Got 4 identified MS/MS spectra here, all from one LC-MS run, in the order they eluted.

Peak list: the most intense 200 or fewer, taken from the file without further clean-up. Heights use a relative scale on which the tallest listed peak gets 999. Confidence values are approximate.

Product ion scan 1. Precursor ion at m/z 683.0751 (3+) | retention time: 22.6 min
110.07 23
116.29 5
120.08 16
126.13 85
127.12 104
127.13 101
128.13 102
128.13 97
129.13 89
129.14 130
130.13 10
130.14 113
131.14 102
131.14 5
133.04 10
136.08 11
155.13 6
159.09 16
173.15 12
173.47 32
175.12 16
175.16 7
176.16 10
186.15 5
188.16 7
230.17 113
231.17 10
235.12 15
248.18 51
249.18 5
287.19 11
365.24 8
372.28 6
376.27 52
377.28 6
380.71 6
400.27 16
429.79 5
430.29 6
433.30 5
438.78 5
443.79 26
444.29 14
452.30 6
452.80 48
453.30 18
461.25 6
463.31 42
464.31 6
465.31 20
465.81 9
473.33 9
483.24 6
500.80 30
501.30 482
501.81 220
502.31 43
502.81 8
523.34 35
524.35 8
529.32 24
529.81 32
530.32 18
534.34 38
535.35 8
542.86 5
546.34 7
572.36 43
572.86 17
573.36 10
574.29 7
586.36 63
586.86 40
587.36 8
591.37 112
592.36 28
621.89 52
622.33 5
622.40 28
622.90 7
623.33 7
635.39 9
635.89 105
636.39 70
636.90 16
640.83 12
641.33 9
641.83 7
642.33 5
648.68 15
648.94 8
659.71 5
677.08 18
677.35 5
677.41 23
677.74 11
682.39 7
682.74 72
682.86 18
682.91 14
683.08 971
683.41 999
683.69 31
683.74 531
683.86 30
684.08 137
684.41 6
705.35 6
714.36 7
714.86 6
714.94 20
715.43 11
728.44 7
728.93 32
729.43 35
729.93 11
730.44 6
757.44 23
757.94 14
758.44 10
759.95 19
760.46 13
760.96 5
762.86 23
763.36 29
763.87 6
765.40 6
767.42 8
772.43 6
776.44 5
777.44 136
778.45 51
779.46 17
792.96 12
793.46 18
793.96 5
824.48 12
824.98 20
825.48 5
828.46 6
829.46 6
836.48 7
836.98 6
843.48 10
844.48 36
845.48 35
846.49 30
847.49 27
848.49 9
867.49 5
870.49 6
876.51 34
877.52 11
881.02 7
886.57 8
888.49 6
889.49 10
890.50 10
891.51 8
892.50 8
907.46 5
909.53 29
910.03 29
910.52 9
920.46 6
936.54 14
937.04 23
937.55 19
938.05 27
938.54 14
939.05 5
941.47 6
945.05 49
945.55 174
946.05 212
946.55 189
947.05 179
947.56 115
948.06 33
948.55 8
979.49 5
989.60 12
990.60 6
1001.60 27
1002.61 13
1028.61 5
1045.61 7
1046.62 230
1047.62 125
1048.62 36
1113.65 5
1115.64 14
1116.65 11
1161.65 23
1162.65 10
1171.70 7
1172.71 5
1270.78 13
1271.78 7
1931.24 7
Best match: (+229.16)-GIEK(+229.16)DGLVWGASK(+229.16)
Estimated confidence: 99%
Theoretical neutral mass: 2046.2082 Da
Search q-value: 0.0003
Observed mass: 2046.203 Da
Annotation:
ion	m/z
prec³⁺ 13C	683.41
prec³⁺	683.08
prec³⁺ 13C2	683.74
b5²⁺	501.30
y8	1046.62
b5²⁺ 13C	501.81
prec³⁺ 13C3	684.08
y5	777.44
reporter ion	129.14
y8 13C	1047.62
tag ion	230.17
reporter ion	130.14
y4	591.37
b8²⁺	635.89
reporter ion	127.12
reporter ion	131.14
reporter ion	128.13
reporter ion	127.13
reporter ion	128.13
reporter ion	129.13
reporter ion	126.13
b8²⁺ 13C	636.39
b7²⁺	586.36
y1	376.27
y5 13C	778.45
b5²⁺ 13C2	502.31
y2	463.31
b7²⁺ 13C	586.86
y3	534.34
y8 13C2	1048.62
b9²⁺ 13C	729.43
y6	876.51
b9²⁺	728.93
b6²⁺	529.81
b5	1001.60
b4²⁺	443.79
b3	529.32
y9	1161.65
prec-H2O³⁺ 13C	677.41
b10²⁺	757.44
y11²⁺ 13C	824.98
y10²⁺	759.95
prec-H2O³⁺	677.08
b11²⁺ 13C	793.46
b6²⁺ 13C	530.32
y5 13C2	779.46
b8²⁺ 13C2	636.90
imm W	159.09
b2	400.27
b4²⁺ 13C	444.29
b10²⁺ 13C	757.94
b5 13C	1002.61
b8	1270.78
b11²⁺	792.96
y7	989.60
y11²⁺	824.48
b9²⁺ 13C2	729.93
y6 13C	877.52
prec-H2O³⁺ 13C2	677.74
b1	287.19
y9 13C	1162.65
b10²⁺ 13C2	758.44
reporter ion	130.13
tag ion 13C	231.17
y3 13C	535.35
b4	886.57
b7²⁺ 13C2	587.36
b5²⁺ 13C3	502.81
y12²⁺	881.02
b7	1171.70
b8 13C	1271.78
b12²⁺	836.48
a2	372.28
y7 13C	990.60
b9²⁺ 13C3	730.44
y1 13C	377.28
b12²⁺ 13C	836.98
y2 13C	464.31
y5-NH3²⁺	380.71
b7 13C	1172.71
b11²⁺ 13C2	793.96
reporter ion	131.14
y8-H2O	1028.61
y11²⁺ 13C2	825.48

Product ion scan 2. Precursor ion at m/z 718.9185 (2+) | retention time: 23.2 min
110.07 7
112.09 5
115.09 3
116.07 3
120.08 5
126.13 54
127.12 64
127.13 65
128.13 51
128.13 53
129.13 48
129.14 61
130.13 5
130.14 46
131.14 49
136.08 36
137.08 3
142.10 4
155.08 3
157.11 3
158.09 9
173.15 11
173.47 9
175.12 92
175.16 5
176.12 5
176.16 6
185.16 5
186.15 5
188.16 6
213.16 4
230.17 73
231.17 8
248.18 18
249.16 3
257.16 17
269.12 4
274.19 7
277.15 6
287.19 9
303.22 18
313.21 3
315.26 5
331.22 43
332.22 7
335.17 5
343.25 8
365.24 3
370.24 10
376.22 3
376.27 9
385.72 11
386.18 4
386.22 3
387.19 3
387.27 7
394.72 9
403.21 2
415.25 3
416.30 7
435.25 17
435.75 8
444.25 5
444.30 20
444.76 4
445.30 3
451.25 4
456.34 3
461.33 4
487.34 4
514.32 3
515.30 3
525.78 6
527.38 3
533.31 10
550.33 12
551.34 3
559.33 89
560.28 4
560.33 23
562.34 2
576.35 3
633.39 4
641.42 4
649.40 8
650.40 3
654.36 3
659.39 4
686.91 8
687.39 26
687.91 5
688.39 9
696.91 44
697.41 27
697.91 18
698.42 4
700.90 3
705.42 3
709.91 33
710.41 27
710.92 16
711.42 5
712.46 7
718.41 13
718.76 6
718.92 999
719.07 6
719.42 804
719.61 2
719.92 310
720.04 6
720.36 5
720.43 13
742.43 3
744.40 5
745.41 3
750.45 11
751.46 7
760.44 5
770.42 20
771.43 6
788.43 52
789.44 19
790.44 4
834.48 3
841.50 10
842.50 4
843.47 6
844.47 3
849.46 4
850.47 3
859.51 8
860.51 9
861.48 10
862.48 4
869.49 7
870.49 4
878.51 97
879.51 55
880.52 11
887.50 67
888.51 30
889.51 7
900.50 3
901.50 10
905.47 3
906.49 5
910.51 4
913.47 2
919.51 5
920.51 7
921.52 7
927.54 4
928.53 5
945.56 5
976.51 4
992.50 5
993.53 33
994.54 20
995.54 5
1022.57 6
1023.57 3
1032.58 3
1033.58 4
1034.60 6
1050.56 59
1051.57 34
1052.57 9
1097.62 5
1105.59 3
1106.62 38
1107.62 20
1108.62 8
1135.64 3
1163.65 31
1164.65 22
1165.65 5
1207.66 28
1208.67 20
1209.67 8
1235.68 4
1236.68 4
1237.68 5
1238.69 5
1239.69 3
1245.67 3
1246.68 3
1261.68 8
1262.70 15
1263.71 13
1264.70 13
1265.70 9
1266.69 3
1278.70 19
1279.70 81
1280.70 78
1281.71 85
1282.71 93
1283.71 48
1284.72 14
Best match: (+229.16)-TLDQTVYLVR
Estimated confidence: 99%
Theoretical neutral mass: 1435.8238 Da
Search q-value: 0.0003
Observed mass: 1435.822 Da
Annotation:
ion	m/z
prec²⁺	718.92
prec²⁺ 13C	719.42
prec²⁺ 13C2	719.92
y7	878.51
y1	175.12
b3	559.33
tag ion	230.17
b6	887.50
reporter ion	127.13
reporter ion	127.12
reporter ion	129.14
b7	1050.56
y7 13C	879.51
reporter ion	126.13
reporter ion	128.13
b5	788.43
reporter ion	128.13
reporter ion	131.14
reporter ion	129.13
reporter ion	130.14
b1	331.22
y9	1106.62
imm Y	136.08
b7 13C	1051.57
y8	993.53
prec-H2O²⁺	709.91
b8	1163.65
b6 13C	888.51
prec-H2O²⁺ 13C	710.41
b4	687.39
b3 13C	560.33
b8 13C	1164.65
y9 13C	1107.62
b2	444.30
b5-H2O	770.42
y8 13C	994.54
b5 13C	789.44
a1	303.22
y2-NH3	257.16
prec-H2O²⁺ 13C2	710.92
prec²⁺ 13C3	720.43
y4	550.33
y6	750.45
y7 13C2	880.52
y3-NH3	370.24
y7-NH3	861.48
y4-NH3	533.31
b4 13C	688.39
y1-NH3	158.09
b7 13C2	1052.57
y9 13C2	1108.62
a6	859.51
tag ion 13C	231.17
y5	649.40
y3	387.27
b6-H2O	869.49
y2	274.19
b1 13C	332.22
y6 13C	751.46
a2	416.30
b6 13C2	889.51
b5-H2O 13C	771.43
a7	1022.57
internal-YL	277.15
prec-H2O²⁺ 13C3	711.42
imm R-NH3	112.09
b8 13C2	1165.65
a5	760.44
y1 13C	176.12
reporter ion	130.13
y8 13C2	995.54
internal-LV-CO	185.16
b6-H2O 13C	870.49
internal-LV	213.16
b5 13C2	790.44
y7-NH3 13C	862.48
y8-NH3	976.51
a4	659.39
b2 13C	445.30
internal-YL-CO	249.16
y5 13C	650.40
imm Y 13C	137.08
y1-H2O	157.11
y4 13C	551.34
a7 13C	1023.57
internal-VYL	376.22

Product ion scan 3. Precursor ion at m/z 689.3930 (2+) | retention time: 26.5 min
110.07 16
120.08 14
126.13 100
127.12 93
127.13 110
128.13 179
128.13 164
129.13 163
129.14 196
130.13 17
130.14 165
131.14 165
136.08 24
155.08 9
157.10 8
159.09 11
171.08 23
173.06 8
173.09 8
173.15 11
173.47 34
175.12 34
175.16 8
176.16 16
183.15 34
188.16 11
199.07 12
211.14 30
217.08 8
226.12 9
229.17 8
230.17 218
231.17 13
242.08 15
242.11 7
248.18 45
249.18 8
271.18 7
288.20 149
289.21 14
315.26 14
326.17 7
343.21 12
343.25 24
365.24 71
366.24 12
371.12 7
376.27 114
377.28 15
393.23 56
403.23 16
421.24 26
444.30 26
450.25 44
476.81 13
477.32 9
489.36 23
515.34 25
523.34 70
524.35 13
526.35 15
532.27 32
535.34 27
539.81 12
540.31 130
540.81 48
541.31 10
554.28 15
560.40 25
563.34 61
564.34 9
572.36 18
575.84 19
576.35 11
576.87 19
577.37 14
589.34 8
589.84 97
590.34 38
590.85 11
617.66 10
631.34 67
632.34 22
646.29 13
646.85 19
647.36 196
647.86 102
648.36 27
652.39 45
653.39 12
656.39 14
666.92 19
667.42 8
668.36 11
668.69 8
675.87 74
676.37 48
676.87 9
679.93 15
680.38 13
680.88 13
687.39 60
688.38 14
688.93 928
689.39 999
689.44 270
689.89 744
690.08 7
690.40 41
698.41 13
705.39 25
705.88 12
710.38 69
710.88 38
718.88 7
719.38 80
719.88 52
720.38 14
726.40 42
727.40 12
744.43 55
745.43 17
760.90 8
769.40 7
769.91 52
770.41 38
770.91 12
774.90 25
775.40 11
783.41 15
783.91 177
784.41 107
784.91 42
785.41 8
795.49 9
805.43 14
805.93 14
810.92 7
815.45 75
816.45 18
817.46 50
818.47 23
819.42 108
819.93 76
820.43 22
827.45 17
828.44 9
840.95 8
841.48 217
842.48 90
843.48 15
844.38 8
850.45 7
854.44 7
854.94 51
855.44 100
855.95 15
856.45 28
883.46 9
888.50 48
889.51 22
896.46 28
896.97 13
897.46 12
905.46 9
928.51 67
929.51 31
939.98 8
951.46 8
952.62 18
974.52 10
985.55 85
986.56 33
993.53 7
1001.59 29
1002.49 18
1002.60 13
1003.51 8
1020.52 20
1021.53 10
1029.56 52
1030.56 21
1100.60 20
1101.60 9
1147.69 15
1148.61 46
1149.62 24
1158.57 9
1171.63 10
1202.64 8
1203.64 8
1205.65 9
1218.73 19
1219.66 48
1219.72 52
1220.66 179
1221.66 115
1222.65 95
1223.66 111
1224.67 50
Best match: (+229.16)-YGLYEFK(+229.16)
Estimated confidence: 99%
Theoretical neutral mass: 1376.7746 Da
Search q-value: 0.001
Observed mass: 1376.771 Da
Annotation:
ion	m/z
prec²⁺	689.39
tag ion	230.17
reporter ion	129.14
reporter ion	128.13
reporter ion	131.14
reporter ion	130.14
reporter ion	128.13
reporter ion	129.13
y1	376.27
reporter ion	127.13
reporter ion	126.13
b5	855.44
reporter ion	127.12
y6	985.55
y4	815.45
a1	365.24
y2	523.34
b3	563.34
b1	393.23
y3	652.39
b2	450.25
b4	726.40
y6 13C	986.56
b5 13C	856.45
a3	535.34
imm Y	136.08
y4 13C	816.45
a5	827.45
reporter ion	130.13
y1 13C	377.28
imm F	120.08
tag ion 13C	231.17
prec-NH3²⁺	680.88
a4	698.41
y2 13C	524.35
a1 13C	366.24
b4 13C	727.40
y3 13C	653.39
a5 13C	828.44
b3 13C	564.34

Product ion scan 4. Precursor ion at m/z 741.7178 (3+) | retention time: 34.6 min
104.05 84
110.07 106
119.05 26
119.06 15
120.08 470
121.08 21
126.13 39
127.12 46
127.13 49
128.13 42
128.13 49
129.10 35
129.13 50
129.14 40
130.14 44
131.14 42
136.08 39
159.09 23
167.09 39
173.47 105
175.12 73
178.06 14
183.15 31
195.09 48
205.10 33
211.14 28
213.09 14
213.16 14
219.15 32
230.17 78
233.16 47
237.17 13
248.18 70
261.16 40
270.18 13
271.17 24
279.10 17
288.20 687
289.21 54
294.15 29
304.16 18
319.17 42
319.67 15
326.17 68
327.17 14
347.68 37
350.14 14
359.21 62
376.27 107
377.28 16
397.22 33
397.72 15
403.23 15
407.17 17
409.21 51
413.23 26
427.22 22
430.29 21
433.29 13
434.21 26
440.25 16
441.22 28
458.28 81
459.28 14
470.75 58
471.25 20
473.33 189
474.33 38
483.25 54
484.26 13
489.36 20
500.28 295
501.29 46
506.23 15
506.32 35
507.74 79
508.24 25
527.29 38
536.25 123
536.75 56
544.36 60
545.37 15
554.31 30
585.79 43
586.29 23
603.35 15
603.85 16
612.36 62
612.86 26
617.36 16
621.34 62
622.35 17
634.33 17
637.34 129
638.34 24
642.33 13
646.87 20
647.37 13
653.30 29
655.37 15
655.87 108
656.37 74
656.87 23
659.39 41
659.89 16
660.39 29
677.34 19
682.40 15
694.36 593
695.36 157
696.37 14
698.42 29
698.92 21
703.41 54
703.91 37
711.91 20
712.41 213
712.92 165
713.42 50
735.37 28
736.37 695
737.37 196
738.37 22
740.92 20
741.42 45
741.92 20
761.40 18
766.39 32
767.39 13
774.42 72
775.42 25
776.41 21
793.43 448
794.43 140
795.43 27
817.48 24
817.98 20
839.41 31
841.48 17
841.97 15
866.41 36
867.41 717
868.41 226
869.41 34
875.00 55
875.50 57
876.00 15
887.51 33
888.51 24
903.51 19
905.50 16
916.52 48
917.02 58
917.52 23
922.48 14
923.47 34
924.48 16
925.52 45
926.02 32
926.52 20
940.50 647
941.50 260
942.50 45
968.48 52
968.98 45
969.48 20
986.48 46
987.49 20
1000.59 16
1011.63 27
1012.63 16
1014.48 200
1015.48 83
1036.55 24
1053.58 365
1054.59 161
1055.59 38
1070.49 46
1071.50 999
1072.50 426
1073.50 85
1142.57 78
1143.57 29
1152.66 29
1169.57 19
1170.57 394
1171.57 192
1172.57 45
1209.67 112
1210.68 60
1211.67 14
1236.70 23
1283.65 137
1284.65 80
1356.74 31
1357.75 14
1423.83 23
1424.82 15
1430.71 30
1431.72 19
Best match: (+229.16)-EVYDMFGVLFVGHPDLR
Estimated confidence: 99%
Theoretical neutral mass: 2222.1397 Da
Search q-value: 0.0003
Observed mass: 2222.132 Da
Annotation:
ion	m/z
b7	1071.50
b5	867.41
b4	736.37
y2	288.20
y8	940.50
y6	694.36
imm F	120.08
y7	793.43
b7 13C	1072.50
b8	1170.57
y9	1053.58
y4	500.28
y8 13C	941.50
b5 13C	868.41
b6	1014.48
b4 13C	737.37
b8 13C	1171.57
y9 13C	1054.59
y6 13C	695.36
y7 13C	794.43
b9	1283.65
y5	637.34
y11	1209.67
imm H	110.07
b7 13C2	1073.50
imm M	104.05
b6 13C	1015.48
b2	458.28
b9 13C	1284.65
a8	1142.57
tag ion	230.17
y1	175.12
internal-PDL	326.17
b3	621.34
b1	359.21
y11 13C	1210.68
y8²⁺	470.75
y4-NH3	483.25
y2 13C	289.21
b15²⁺	968.48
reporter ion	129.13
reporter ion	127.13
reporter ion	128.13
internal-GH	195.09
internal-LF-CO	233.16
a6	986.48
reporter ion	127.12
y4 13C	501.29
y8 13C2	942.50
b15²⁺ 13C	968.98
b8 13C2	1172.57
reporter ion	130.14
y5²⁺	319.17
reporter ion	131.14
reporter ion	128.13
internal-LF	261.16
reporter ion	129.14
reporter ion	126.13
internal-GH-CO	167.09
imm Y	136.08
y9 13C2	1055.59
y9²⁺	527.29
y6²⁺	347.68
b5 13C2	869.41
y8-NH3	923.47
internal-FG	205.10
y7²⁺	397.22
y12	1356.74
a5	839.41
b10	1430.71
a8 13C	1143.57
internal-VGH	294.15
y10	1152.66
internal-FVGH	441.22
y7 13C2	795.43
y2-NH3	271.17
y9-NH3	1036.55
y5 13C	638.34
b4 13C2	738.37
imm F 13C	121.08
a2	430.29
y7-NH3	776.41
y8²⁺ 13C	471.25
b15²⁺ 13C2	969.48
a6 13C	987.49
b10 13C	1431.72
y6-NH3	677.34
internal-FGV	304.16
b3 13C	622.35
internal-YD	279.10
internal-GHPD	407.17
y8-NH3 13C	924.48
y3	403.23
y7²⁺ 13C	397.72
y5²⁺ 13C	319.67
b2 13C	459.28
internal-HPD	350.14
internal-PD	213.09
internal-VL	213.16
y6 13C2	696.37
internal-PDL 13C	327.17
y12 13C	1357.75
y8-H2O	922.48
y11 13C2	1211.67
y4-NH3 13C	484.26
internal-GVL	270.18

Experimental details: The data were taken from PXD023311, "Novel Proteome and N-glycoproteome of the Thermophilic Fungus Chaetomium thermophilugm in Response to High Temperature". Organism(s): Thermochaetoides thermophila. The sample: strain: CGMCC 3.17990; material: mycelium; medium: CCM medium; time: 3 days growth; temperature: 30, 50 and 55 °C mixed in one TMT set; fraction: 12. Digestion enzyme: trypsin. Instrument and fragmentation method: Q Exactive Plus, HCD.